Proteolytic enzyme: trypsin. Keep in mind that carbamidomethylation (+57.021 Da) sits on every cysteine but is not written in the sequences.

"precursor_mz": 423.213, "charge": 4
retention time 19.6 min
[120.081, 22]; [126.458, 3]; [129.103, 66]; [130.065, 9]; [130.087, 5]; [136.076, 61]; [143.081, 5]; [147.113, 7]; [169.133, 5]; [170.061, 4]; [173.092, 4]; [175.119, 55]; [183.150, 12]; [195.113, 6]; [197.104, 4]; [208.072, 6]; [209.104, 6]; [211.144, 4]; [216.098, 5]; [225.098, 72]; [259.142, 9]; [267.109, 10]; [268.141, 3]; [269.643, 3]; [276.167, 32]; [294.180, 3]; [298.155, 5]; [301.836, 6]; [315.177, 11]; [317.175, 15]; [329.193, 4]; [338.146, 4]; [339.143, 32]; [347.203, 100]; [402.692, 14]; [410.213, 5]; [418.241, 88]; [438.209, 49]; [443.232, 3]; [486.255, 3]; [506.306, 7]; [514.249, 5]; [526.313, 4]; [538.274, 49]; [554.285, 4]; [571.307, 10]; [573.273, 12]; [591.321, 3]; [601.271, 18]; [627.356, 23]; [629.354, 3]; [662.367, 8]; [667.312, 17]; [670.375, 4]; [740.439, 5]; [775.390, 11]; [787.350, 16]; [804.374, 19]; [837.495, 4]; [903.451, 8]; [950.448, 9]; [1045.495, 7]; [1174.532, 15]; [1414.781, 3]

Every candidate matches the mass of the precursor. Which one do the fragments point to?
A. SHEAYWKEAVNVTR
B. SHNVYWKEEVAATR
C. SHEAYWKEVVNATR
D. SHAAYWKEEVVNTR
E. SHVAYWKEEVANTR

B, namely SHNVYWKEEVAATR. A count of matched b and y ions gives 3 for A, 11 for B, 4 for C, 3 for D and 3 for E.

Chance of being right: 0.99
Ions assigned:
- immonium Y, 136.076
- internal AA, 143.081
- internal AT, 173.092
- y1, 175.119
- a2, 197.104
- b2, 225.098
- y2-NH3, 259.142
- y2, 276.167
- y8^3+, 301.836
- y3-H2O, 329.193
- b3, 339.143
- y3, 347.203
- a4, 410.213
- y4, 418.241
- b4, 438.209
- internal KEEV, 486.255
- b5, 601.271
- y7, 775.390
- b6, 787.350
Likely also present: TNESPLTTHLR (3+, m/z 423.56): b2 216.098, y4 526.313, y5 627.356, y6 740.439, y7 837.495